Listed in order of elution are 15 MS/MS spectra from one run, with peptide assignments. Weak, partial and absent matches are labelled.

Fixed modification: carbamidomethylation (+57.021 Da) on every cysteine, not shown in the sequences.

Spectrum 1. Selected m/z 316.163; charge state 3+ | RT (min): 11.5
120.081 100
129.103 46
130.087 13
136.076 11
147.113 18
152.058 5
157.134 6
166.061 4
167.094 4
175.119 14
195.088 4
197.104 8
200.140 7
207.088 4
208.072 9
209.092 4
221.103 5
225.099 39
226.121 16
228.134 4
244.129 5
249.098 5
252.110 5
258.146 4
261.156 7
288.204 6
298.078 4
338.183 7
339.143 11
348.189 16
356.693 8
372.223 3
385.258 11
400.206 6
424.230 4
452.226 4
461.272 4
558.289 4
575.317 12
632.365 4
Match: FSHNISNK 0.99
Peak labels:
imm F 120.08
y1-H2O 129.10
y1-NH3 130.09
y1 147.11
internal-SH-CO 197.10
internal-NI-CO 200.14
internal-SH-H2O 207.09
internal-SH 225.10
internal-NI 228.13
y2-NH3 244.13
internal-HN 252.11
y2 261.16
internal-SHN 339.14
y3 348.19
y6++ 356.69
y7++ 400.21
internal-SHNI 452.23
y4 461.27
y5-NH3 558.29
y5 575.32

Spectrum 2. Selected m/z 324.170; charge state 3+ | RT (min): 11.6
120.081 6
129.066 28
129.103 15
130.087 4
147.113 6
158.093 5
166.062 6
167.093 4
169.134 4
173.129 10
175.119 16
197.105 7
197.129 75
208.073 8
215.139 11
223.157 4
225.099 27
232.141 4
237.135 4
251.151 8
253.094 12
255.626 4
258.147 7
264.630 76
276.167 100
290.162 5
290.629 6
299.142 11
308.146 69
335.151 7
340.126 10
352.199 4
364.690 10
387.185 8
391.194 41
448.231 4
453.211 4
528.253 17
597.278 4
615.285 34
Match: EIISHDTR 0.99
Peak labels:
y1-NH3 158.09
y1 175.12
internal-SH-CO 197.11
a2 215.14
internal-SH 225.10
internal-HD 253.09
y4-H2O++ 255.63
y4++ 264.63
y2 276.17
y5-H2O++ 299.14
y5++ 308.15
internal-SHD 340.13
y6++ 364.69
y3 391.19
internal-ISHD 453.21
y4 528.25
y5-H2O 597.28
y5 615.29

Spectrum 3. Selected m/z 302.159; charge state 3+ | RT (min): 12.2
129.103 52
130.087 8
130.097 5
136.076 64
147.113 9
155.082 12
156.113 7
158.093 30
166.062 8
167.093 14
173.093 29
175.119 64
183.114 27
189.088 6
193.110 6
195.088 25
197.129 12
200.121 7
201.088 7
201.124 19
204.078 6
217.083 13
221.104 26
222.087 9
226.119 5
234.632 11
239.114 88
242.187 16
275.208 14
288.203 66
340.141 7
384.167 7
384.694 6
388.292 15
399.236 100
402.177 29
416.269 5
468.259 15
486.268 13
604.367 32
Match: THYSQLR 0.95
Peak labels:
imm Y 136.08
y1-NH3 158.09
y1 175.12
y3-NH3++ 200.12
b2-H2O 221.10
b2 239.11
y2 288.20
b3-H2O 384.17
y3-NH3 399.24
b3 402.18
y4-NH3 486.27

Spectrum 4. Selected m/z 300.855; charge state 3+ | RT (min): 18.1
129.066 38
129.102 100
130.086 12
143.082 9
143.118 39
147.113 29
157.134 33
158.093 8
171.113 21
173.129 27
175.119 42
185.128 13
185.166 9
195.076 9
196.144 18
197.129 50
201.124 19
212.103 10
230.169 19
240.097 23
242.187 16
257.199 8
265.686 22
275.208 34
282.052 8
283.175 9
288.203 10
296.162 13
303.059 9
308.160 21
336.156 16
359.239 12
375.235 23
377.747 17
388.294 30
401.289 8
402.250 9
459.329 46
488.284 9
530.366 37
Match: QIEAKALK 0.90
Peak labels:
y1-H2O 129.10
y1-NH3 130.09
y1 147.11
y4++ 230.17
y2-H2O 242.19
y5++ 265.69
y7-H2O++ 377.75
y4 459.33
y5 530.37

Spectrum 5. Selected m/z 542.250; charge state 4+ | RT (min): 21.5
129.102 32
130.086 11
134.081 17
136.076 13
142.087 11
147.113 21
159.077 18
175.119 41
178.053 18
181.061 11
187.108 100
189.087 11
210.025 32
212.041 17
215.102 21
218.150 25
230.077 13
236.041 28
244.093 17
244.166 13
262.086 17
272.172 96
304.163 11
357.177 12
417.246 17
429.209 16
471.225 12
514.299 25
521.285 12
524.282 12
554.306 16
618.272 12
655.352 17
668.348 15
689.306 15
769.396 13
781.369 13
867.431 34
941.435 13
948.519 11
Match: DVTGSPRPGGDGEGDTNHIER 0.99
Peak labels:
y1 175.12
a2 187.11
b2 215.10
internal-GGD 230.08
internal-GEG 244.09
y2 304.16
y3 417.25
y8++ 471.23
y4 554.31
y5 668.35
y6 769.40
b9 867.43
y8 941.44

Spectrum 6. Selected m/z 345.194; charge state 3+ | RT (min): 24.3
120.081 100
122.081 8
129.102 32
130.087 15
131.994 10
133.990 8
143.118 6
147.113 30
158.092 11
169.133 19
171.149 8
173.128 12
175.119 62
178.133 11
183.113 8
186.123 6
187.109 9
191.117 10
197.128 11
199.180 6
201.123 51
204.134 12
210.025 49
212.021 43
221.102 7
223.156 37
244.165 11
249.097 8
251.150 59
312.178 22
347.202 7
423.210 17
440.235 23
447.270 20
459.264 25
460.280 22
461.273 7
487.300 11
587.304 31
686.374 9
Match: HLPVFQHR 0.99
Peak labels:
imm F 120.08
y1-NH3 158.09
internal-PV-CO 169.13
y1 175.12
internal-PV 197.13
a2 223.16
b2 251.15
y2 312.18
y3-NH3 423.21
y3 440.24
b4 447.27
y4 587.30
y5 686.37

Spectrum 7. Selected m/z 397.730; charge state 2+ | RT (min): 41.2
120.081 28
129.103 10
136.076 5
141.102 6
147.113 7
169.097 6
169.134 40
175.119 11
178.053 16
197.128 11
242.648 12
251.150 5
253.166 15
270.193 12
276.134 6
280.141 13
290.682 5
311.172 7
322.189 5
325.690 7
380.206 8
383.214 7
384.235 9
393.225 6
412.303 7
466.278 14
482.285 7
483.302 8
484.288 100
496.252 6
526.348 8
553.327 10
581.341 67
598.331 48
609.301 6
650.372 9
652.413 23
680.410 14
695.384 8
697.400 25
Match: VPISHNK 0.80
Peak labels:
y1-H2O 129.10
y1 147.11
a2 169.13
b2 197.13
y3-H2O 380.21
y5 598.33
y6 695.38

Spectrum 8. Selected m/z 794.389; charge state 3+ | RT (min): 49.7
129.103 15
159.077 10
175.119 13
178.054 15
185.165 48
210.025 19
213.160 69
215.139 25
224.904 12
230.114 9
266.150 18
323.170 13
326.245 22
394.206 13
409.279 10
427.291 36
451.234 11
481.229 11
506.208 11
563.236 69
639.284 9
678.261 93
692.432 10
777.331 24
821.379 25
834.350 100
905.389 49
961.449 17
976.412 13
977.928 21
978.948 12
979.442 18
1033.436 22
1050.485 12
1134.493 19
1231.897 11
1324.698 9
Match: LVLTPPAGAGPSGETGAAGVDGGCGGR 0.99
Peak labels:
internal-TG 159.08
y1 175.12
a2 185.17
b2 213.16
internal-LT 215.14
internal-TGA 230.11
internal-PPA 266.15
internal-PPAG 323.17
b3 326.25
internal-PPAGA 394.21
b4-H2O 409.28
b4 427.29
y5 506.21
y6 563.24
y7 678.26
b7 692.43
y8 777.33
y9 834.35
y10 905.39
y23++ 977.93
y12 1033.44
y13 1134.49

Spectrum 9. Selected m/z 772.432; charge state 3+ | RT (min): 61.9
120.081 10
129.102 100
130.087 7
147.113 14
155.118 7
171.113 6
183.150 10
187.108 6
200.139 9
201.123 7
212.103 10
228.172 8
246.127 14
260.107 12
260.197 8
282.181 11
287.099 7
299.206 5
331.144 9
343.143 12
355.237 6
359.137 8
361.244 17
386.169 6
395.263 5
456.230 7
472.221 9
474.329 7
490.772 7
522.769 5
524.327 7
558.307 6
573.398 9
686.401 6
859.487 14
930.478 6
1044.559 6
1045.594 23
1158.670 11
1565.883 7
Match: KVAGMAKPNM(+15.99)IISVNGDVITIK 0.99
Peak labels:
y1-H2O 129.10
y1-NH3 130.09
y1 147.11
b2 228.17
internal-AGM 260.11
y2 260.20
b3-NH3 282.18
internal-NGD 287.10
b3 299.21
internal-AGMA 331.14
internal-PNM(+15.99) 359.14
y3 361.24
internal-VNGD 386.17
internal-PNM(+15.99)I 472.22
y4 474.33
b10++ 522.77
b6 558.31
y5 573.40
b7 686.40
y8 859.49
y20++ 1044.56
y10 1045.59
y11 1158.67
y15-CH4SO 1565.88

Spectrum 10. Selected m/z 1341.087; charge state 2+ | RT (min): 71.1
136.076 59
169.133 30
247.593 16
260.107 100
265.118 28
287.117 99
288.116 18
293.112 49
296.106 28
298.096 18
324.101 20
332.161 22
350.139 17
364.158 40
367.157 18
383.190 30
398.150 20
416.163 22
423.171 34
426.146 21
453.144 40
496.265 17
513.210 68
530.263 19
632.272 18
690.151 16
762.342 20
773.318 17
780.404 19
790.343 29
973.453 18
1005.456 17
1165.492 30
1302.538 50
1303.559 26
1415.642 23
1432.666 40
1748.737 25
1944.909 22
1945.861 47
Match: VCYEGQPVGEFIHCLQNHPEHM 0.99
Peak labels:
imm Y 136.08
b2 260.11
internal-YE-CO 265.12
y2 287.12
internal-YE 293.11
internal-CY-CO 296.11
internal-HC 298.10
internal-CY 324.10
y3-H2O 398.15
y3 416.16
b3 423.17
internal-CYE 453.14
y4 513.21
internal-PVGEF 530.26
y5-H2O 632.27
y8 1005.46
y9 1165.49
y10 1302.54
y11 1415.64
y14 1748.74
y16 1944.91

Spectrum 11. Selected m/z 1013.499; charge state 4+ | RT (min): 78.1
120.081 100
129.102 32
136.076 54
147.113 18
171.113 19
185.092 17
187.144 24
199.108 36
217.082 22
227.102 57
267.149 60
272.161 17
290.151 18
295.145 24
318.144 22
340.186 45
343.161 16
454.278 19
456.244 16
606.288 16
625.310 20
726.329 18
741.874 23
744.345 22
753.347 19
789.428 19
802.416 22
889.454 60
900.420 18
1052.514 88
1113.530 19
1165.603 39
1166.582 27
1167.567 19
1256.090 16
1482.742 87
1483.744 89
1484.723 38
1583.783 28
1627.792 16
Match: FFSELEFGKPSSAISPTPEISSETPGYIYSSNFHAVK 0.90
Peak labels:
imm F 120.08
y1-H2O 129.10
imm Y 136.08
y1 147.11
internal-AV 171.11
internal-PS 185.09
internal-PT 199.11
internal-SE 217.08
internal-PE 227.10
a2 267.15
internal-SAI 272.16
b2 295.15
internal-PGY 318.14
internal-PEI 340.19
internal-PSSA 343.16
y4 454.28
internal-PSSAI 456.24
b5-H2O 606.29
y13++ 741.87
b6 753.35
y7 802.42
y8 889.45
b7 900.42
y9 1052.51
y20++ 1113.53
y10 1165.60
y23++ 1256.09
y13 1482.74
y28++ 1483.74
y14 1583.78
b15 1627.79

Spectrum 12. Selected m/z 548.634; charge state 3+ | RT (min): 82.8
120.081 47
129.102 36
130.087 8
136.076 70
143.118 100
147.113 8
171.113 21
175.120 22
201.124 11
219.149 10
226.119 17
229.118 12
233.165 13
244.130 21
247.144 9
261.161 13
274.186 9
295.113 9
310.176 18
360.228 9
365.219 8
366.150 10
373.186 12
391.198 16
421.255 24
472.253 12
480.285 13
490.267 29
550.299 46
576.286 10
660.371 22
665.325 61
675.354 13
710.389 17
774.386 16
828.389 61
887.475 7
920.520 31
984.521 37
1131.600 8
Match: GLVDKFPLFM(+15.99)AVYK 0.99
Peak labels:
imm F 120.08
y1-H2O 129.10
y1-NH3 130.09
imm Y 136.08
a2 143.12
y1 147.11
b2 171.11
internal-DK 244.13
internal-FM(+15.99) 295.11
y2 310.18
internal-FM(+15.99)A 366.15
internal-DKF 391.20
y4 480.29
internal-VDKF 490.27
internal-PLFM(+15.99)A 576.29
b6 660.37
internal-PLFM(+15.99)AV 675.35
y6-CH4SO 710.39
y6 774.39
y7 887.48
y8 984.52
y9 1131.60
Looks chimeric with: IFVEESIYDEFVR (3+, m/z 549.28): y1 175.12, b2 261.16, y2 274.19, b3 360.23, y3 421.26, y4 550.30, y5 665.33, y6 828.39

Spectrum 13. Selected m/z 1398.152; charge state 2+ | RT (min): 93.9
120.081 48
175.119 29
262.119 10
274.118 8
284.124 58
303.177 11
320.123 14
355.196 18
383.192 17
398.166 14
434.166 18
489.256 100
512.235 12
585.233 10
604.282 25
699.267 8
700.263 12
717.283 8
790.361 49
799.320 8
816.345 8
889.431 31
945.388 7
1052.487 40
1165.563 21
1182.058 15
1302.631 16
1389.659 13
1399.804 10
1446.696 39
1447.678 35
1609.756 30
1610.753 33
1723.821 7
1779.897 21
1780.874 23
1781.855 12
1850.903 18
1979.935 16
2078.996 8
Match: DGFNPADVEAGLYGSHLYVWDWQR 0.99
Peak labels:
imm F 120.08
y1 175.12
internal-FN 262.12
internal-PAD 284.12
y2 303.18
b3 320.12
internal-PADV 383.19
internal-NPAD 398.17
b4 434.17
y3 489.26
internal-PADVE 512.24
b6-NH3 585.23
y4 604.28
b7-H2O 699.27
b7-NH3 700.26
b7 717.28
y5 790.36
b8-NH3 799.32
b8 816.35
y6 889.43
b9 945.39
y7 1052.49
y8 1165.56
y9 1302.63
y10 1389.66
y11 1446.70
y12 1609.76
y12 13C 1610.75
y15 1850.90
y16 1979.94
y17 2079.00

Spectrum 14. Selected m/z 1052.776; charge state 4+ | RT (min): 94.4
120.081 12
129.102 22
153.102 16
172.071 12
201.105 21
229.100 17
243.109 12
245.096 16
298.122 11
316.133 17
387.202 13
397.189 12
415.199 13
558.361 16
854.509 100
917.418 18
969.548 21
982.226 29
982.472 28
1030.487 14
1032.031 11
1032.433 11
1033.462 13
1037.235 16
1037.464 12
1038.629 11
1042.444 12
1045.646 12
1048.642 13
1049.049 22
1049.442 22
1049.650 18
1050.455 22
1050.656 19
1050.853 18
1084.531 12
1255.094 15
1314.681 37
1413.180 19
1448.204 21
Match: LGIPMSVLM(+15.99)GANIASEVADEKFCETTIGCKDPAQGQLLK 0.30 / LGIPM(+15.99)SVLMGANIASEVADEKFCETTIGCKDPAQGQLLK 0.30
Peak labels for the leading candidate:
imm F 120.08
y1-H2O 129.10
b2-H2O 153.10
internal-GAN 243.11
internal-PMS-H2O 298.12
internal-PMS 316.13
internal-PMSV 415.20
y5 558.36
y8 854.51
y9 969.55
y22++ 1255.09
y12 1314.68
y26++ 1448.20

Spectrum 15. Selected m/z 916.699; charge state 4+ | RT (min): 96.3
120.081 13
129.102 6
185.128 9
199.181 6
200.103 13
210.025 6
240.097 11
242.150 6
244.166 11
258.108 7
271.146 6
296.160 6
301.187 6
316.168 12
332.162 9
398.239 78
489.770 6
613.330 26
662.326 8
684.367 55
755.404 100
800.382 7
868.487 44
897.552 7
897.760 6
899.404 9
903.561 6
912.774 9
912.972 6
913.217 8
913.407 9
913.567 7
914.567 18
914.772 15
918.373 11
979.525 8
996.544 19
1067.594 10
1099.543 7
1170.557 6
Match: LAMLQNELEGLGDIFHPM(+15.99)NAEEQAQLAASQPGPK 0.75 / LAM(+15.99)LQNELEGLGDIFHPMNAEEQAQLAASQPGPK 0.15
Peak labels for the leading candidate:
imm F 120.08
y1-H2O 129.10
b2 185.13
internal-QA 200.10
internal-EQ-H2O 240.10
internal-LQ 242.15
y2 244.17
internal-EQ 258.11
y3 301.19
b3 316.17
y4 398.24
y10-H2O++ 489.77
y6 613.33
y7 684.37
y8 755.40
y9 868.49
y10-NH3 979.53
y10 996.54
b10 1099.54
b21++ 1170.56

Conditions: Species: Homo sapiens. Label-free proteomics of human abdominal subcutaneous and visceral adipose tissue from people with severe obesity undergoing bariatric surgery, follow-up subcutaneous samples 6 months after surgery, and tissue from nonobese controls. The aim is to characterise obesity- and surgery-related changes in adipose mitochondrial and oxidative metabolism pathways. The sample: material: subcutaneous abdominal adipose tissue; clinical group: morbid obesity; time: baseline (at surgery). For digestion, trypsin was used. MS instrument: Q Exactive HF | fragmentation: HCD.